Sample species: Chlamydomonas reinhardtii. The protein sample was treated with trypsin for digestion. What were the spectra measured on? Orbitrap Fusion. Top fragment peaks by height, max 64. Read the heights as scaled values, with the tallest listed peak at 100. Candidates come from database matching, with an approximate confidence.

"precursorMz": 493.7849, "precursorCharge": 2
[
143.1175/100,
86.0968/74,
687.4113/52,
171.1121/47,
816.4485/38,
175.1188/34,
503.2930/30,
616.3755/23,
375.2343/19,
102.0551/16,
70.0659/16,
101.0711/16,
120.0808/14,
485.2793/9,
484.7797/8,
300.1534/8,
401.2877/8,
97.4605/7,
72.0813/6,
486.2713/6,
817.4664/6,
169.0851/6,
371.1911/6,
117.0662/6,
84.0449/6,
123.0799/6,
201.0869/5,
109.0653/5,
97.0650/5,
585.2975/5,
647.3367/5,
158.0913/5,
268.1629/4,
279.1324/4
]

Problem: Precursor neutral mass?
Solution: Multiplying (m/z − 1.00728) by 2 gives a neutral mass of 985.555 Da.

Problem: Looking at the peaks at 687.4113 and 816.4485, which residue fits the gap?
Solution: The spacing of 129.0372 matches glutamate (E), whose residue mass is 129.0426.

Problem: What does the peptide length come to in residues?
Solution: It contains 9 residues.

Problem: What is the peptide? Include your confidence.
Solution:
1) GLEALQTVR [99%]

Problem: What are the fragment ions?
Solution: y(1) (175.1188), y(3) (375.2343), y(4) (503.2930), y(5) (616.3755), y(6) (687.4113), y(7) (816.4485), b(2) (171.1121), b(3) (300.1534), b(4) (371.1911), y(1)-NH3 (158.0913), y(4)-H2O (485.2793), y(4)-NH3 (486.2713), a(2) (143.1175), precursor-H2O 2+ (484.7797), internal-EA (201.0869), imm(V) (72.0813), imm(E-H2O) (84.0449), imm(L/I) (86.0968), imm(Q) (101.0711), imm(E) (102.0551)